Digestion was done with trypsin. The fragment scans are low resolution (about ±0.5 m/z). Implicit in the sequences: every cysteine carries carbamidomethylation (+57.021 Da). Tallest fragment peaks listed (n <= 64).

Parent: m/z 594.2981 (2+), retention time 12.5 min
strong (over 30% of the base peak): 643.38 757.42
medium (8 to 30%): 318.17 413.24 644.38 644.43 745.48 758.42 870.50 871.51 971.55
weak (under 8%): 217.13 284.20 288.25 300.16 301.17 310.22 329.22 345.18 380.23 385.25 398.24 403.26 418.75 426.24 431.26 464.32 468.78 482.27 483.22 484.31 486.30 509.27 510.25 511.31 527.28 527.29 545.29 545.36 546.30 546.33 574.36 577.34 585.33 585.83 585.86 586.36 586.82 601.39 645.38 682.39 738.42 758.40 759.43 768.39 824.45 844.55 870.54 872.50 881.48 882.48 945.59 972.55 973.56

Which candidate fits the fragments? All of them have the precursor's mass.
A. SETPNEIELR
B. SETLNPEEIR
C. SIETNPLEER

Final answer: B, SETLNPEEIR.

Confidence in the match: 99%
Annotated peaks:
217.13,b2
288.25,y2
300.16,b3-H2O
318.17,b3
403.26,a4
413.24,b4-H2O
431.26,b4
527.28,b5-H2O
545.36,b5
546.30,y4
643.38,y5
644.38,y5 iso1
757.42,y6
758.40,y6 iso1
870.50,y7
971.55,y8
972.55,y8 iso1